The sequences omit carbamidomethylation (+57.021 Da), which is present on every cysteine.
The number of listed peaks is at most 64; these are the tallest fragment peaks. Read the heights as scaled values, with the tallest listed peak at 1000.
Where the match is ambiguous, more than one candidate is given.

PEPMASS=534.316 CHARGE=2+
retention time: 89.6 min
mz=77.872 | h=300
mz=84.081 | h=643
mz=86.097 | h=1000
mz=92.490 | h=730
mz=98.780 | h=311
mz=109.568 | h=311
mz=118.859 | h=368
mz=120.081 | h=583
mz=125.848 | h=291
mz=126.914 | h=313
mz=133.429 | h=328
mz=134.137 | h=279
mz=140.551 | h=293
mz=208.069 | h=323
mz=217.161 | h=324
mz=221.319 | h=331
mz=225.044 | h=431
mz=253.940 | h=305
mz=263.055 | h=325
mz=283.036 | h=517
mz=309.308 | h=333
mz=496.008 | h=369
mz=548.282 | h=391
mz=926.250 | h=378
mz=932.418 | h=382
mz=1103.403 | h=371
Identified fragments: imm. K-NH3 (84.081) | imm. L/I (86.097) | imm. F (120.081) | b4 (548.282)
Shortlist:
  RLYDLFLK	0.60
Precursor neutral mass: 1066.617 Da

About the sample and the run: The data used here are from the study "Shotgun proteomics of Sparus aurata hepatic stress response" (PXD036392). In terms of species, the sample is from Sparus aurata. Proteins were subjected to digestion with trypsin. Note that the instrument was Q Exactive.